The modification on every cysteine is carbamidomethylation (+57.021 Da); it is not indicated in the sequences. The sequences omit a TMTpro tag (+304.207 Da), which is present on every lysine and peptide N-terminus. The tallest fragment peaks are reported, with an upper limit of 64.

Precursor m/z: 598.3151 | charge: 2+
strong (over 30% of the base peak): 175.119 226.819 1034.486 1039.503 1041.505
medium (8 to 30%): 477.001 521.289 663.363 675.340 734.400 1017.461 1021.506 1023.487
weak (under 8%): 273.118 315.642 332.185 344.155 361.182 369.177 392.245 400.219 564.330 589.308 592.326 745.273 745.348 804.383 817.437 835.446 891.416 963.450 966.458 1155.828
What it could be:
1. SEAAATADR 0.99
Explained intensity: 33%; Bond coverage: 7 of 8; Precursor neutral mass: 1194.616 Da
Identified fragments: 175.119 [y1], 273.118 [y2-NH3], 344.155 [y3-NH3], 361.182 [y3], 392.245 [b1], 521.289 [b2], 564.330 [a3], 589.308 [prec-H2O++], 592.326 [b3], 663.363 [b4], 675.340 [y7], 734.400 [b5], 804.383 [y8], 817.437 [b6-H2O], 835.446 [b6], 1021.506 [b8]

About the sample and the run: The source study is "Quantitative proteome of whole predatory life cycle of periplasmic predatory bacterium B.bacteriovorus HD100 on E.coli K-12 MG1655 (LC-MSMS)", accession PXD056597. Source species: Bdellovibrio bacteriovorus HD100. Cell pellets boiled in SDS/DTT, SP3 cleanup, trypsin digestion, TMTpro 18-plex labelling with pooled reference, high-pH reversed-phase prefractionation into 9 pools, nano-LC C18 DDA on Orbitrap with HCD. Conditions of this sample: strain: HD100 and K-12 MG1655; material: cell pellet; genotype: wild type; medium: Ca/HEPES buffer. enzyme=trypsin. Source instrument: Orbitrap Fusion Lumos.